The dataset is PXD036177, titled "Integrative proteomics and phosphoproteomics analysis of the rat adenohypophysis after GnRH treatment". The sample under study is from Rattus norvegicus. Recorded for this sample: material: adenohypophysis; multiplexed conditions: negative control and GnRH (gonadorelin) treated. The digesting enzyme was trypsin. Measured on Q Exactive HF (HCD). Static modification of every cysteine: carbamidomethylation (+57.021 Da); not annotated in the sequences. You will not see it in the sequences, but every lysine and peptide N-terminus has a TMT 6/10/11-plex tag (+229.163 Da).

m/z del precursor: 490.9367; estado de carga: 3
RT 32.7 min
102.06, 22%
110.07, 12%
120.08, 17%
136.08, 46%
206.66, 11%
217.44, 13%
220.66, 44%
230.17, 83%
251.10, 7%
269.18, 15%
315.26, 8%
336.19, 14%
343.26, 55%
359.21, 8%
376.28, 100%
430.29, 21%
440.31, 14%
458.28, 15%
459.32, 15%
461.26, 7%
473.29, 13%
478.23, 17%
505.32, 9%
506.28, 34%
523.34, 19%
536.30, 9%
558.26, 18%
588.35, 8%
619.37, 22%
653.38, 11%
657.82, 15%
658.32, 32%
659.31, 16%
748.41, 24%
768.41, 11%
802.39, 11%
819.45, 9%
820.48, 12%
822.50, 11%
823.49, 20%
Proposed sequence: EFIEAEM[Oxidation]K (0.98)
Mods: oxidation on M7
Elemental formula: C60[13C]8H109N11[15N]2O20S
Explained intensity: 40%
Bonds covered: 6 of 7
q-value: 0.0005
Assignments: 102.06 -> imm. E, 120.08 -> imm. F, 230.17 -> whole tag, 359.21 -> b1, 376.28 -> y1, 459.32 -> y2-CH4SO, 506.28 -> b2, 588.35 -> y3-CH4SO, 619.37 -> b3, 748.41 -> b4, 819.45 -> b5